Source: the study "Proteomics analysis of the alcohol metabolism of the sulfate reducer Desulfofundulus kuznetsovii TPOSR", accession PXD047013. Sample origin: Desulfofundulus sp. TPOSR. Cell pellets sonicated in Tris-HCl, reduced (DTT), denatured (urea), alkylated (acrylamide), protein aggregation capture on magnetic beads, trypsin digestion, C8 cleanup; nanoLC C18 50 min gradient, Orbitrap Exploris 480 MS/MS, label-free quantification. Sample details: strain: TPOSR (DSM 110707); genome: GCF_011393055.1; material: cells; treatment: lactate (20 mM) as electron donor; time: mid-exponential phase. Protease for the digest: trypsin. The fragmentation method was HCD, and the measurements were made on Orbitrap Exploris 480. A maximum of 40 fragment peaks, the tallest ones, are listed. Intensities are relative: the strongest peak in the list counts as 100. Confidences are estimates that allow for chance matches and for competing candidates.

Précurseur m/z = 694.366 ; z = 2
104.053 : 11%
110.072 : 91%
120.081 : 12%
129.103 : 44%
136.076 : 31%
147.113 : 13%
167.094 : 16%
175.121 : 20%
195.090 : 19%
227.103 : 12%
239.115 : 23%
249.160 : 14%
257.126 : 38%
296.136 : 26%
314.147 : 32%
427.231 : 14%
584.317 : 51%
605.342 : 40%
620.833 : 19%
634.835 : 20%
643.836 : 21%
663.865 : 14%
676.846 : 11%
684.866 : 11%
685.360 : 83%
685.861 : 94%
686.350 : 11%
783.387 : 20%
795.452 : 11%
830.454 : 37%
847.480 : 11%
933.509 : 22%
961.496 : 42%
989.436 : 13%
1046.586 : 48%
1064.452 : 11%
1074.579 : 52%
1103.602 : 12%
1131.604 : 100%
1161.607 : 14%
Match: RSTIFPQMIGHT
ID confidence: 0.99
Could also be: nothing close
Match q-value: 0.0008 | Precursor neutral mass: 1386.717 Da
Matched peaks: y2 +HT = 257.126, y3 +G = 314.147, y4 +I = 427.231, y7 +PQM = 783.387, b5 = 605.342, b7 +PQ = 830.454, b8 +M = 961.496, b9 +I = 1074.579, b10 +G = 1131.604, b11 2+ +H = 634.835, y2-H2O = 239.115, y3-H2O = 296.136, a9 = 1046.586, a10 = 1103.602, parent-H2O 2+ = 685.360, internal-GH-CO = 167.094, internal-GH = 195.090, immonium M = 104.053, immonium H = 110.072, immonium F = 120.081, parent-H2O 2+ iso1 = 685.861